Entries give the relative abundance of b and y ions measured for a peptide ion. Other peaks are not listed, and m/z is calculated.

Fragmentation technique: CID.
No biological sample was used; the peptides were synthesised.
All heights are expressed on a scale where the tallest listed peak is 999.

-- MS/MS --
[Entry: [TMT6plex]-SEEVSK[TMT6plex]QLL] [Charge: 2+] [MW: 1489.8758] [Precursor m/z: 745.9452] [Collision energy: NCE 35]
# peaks
{1174.69, 70} y8
{1118.65, 20} b6
{1045.65, 130} y7
{916.60, 150} y6
{817.53, 160} y5
{761.39, 40} b5
{730.50, 100} y4
{680.40, 779} b8++
{674.36, 140} b4
{623.86, 999} b7++
{587.85, 20} y8++
{575.29, 210} b3
{559.83, 250} b6++
{446.24, 100} b2
{373.24, 30} y3
{317.20, 50} b1

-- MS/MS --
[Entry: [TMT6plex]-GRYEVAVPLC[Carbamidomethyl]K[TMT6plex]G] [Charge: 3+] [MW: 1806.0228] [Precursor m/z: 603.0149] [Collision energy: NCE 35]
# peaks
{1072.64, 30} y8
{1004.57, 360} b7
{973.57, 20} y7
{905.50, 200} b6
{902.53, 40} y6
{834.47, 30} b5
{803.46, 999} y5
{735.40, 20} b4
{706.41, 150} y4
{687.87, 40} b10++
{593.33, 370} y3
{551.32, 160} b8++
{502.79, 899} b7++
{453.26, 609} b6++
{451.77, 30} y6++
{433.30, 120} y2
{417.74, 80} b5++
{402.24, 360} y5++
{368.20, 140} b4++
{353.71, 10} y4++
{303.68, 10} b3++
{297.17, 20} y3++
{222.15, 10} b2++

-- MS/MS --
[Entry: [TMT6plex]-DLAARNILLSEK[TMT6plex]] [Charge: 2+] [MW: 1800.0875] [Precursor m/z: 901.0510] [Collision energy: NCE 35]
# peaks
{1456.90, 20} y11
{1425.83, 70} b11
{1296.78, 20} b10
{1272.78, 20} y9
{1209.75, 50} b9
{1096.67, 40} b8
{1045.65, 50} y7
{983.58, 20} b7
{931.60, 20} y6
{870.50, 100} b6
{818.52, 60} y5
{756.46, 30} b5
{728.96, 999} y11++
{713.42, 30} b11++
{705.43, 70} y4
{672.41, 30} y10++
{601.38, 10} y8++
{600.36, 30} b4
{592.35, 90} y3
{529.32, 30} b3
{505.32, 20} y2
{458.28, 20} b2
{376.28, 120} y1
{345.20, 30} b1

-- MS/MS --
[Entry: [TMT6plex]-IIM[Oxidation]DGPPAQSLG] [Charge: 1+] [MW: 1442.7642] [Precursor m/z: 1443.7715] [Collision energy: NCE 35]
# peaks
{1368.74, 343} b11
{1255.66, 203} b10
{1168.62, 468} b9
{1101.52, 62} y11
{1040.56, 219} b8
{988.44, 31} y10
{872.47, 62} b6
{841.41, 31} y9
{775.42, 203} b5
{726.38, 219} y8
{718.40, 999} b4
{669.36, 328} y7
{603.37, 62} b3
{572.30, 16} y6
{456.34, 109} b2

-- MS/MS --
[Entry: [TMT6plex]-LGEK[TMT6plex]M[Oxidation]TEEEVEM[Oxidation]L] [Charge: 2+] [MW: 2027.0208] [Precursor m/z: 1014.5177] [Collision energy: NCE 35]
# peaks
{1620.86, 62} b10
{948.97, 437} b12++
{875.45, 999} b11++
{843.39, 562} y12++
{810.93, 500} b10++
{761.40, 375} b9++
{696.88, 62} b8++
{632.35, 62} b7++
{529.32, 62} b3

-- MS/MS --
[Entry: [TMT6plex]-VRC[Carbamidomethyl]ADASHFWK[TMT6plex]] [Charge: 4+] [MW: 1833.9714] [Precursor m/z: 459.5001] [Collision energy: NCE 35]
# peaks
{989.50, 20} b7
{709.42, 50} y3
{637.32, 100} b9++
{563.78, 999} b8++
{562.36, 420} y2
{560.29, 50} y7++
{502.78, 40} y6++
{495.26, 180} b7++
{487.24, 90} b10+++
{451.74, 20} b6++
{450.89, 10} y9+++
{425.22, 100} b9+++
{423.74, 20} y4++
{416.22, 190} b5++
{376.28, 519} y1
{355.22, 100} y3++
{335.52, 10} y6+++
{281.68, 10} y2++

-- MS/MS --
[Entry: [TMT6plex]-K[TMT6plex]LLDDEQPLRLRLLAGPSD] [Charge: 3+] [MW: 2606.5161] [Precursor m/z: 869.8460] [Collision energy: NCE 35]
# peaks
{1679.91, 11} y15
{1564.88, 34} y14
{1300.75, 34} b7
{1172.69, 146} b6
{1145.70, 22} b16++
{1117.19, 11} b15++
{1097.64, 22} y10
{1081.67, 22} b14++
{1043.65, 595} b5
{1011.05, 67} y18++
{968.59, 22} b12++
{954.51, 22} y17++
{941.54, 56} y9
{928.62, 427} b4
{897.97, 11} y16++
{890.54, 22} b11++
{840.46, 629} y15++
{834.00, 79} b10++
{828.46, 45} y8
{813.60, 90} b3
{782.94, 999} y14++
{755.95, 45} b9++
{718.42, 348} y13++
{700.51, 101} b2
{699.41, 22} b8++
{672.36, 34} y7
{654.39, 45} y12++
{650.88, 79} b7++
{587.43, 90} b1
{586.85, 45} b6++
{559.27, 34} y6
{522.33, 90} b5++
{464.82, 101} b4++
{446.19, 11} y5
{407.30, 11} b3++
{375.15, 22} y4
{318.13, 22} y3

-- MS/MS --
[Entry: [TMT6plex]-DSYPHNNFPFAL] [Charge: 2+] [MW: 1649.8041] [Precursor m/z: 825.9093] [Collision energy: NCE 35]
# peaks
{1306.62, 10} y11
{1204.56, 559} b8
{1057.49, 220} b7
{1056.53, 170} y9
{959.47, 20} y8
{943.45, 90} b6
{829.40, 40} b5
{760.36, 999} b11++
{724.84, 500} b10++
{708.37, 30} y6
{692.35, 50} b4
{651.31, 140} b9++
{610.30, 40} y10++
{602.78, 639} b8++
{595.29, 290} b3
{594.33, 190} y5
{529.25, 200} b7++
{528.77, 10} y9++
{472.23, 70} b6++
{447.26, 270} y4
{432.23, 50} b2
{350.21, 10} y3
{345.20, 50} b1

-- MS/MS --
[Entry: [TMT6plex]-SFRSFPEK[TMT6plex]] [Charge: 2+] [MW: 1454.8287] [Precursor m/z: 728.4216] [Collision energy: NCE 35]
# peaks
{1139.64, 50} y7
{1080.57, 819} b7
{992.57, 60} y6
{951.52, 360} b6
{854.47, 320} b5
{836.47, 599} y5
{749.44, 350} y4
{707.40, 749} b4
{620.37, 390} b3
{602.37, 809} y3
{570.32, 190} y7++
{540.79, 270} b7++
{505.32, 719} y2
{496.79, 30} y6++
{476.27, 40} b6++
{464.27, 70} b2
{427.74, 20} b5++
{376.28, 999} y1
{375.22, 50} y4++
{354.21, 30} b4++
{317.20, 90} b1

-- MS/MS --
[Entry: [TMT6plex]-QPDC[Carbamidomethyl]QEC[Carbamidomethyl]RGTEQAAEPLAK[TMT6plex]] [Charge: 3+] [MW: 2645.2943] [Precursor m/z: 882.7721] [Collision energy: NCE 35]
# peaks
{1989.86, 10} b15
{1590.68, 20} b11
{1343.74, 30} y11
{1286.72, 20} y10
{1185.67, 10} y9
{1147.47, 30} b7
{1145.04, 999} y18++
{1136.02, 170} b18++
{1100.50, 50} b17++
{1096.52, 30} y17++
{1056.63, 90} y8
{1043.96, 10} b16++
{1039.00, 689} y16++
{995.43, 460} b15++
{987.44, 160} b6
{958.99, 20} y15++
{930.91, 60} b14++
{928.57, 50} y7
{894.96, 70} y14++
{859.87, 130} b12++
{858.40, 120} b5
{857.53, 110} y6
{830.44, 240} y13++
{795.85, 200} b11++
{786.49, 80} y5
{750.42, 40} y12++
{731.32, 20} b10++
{730.34, 20} b4
{680.80, 20} b9++
{672.37, 20} y11++
{657.45, 440} y4
{652.29, 40} b8++
{643.86, 10} y10++
{570.31, 310} b3
{560.40, 20} y3
{447.31, 80} y2
{376.28, 90} y1
{358.23, 220} b1
{329.23, 10} y4++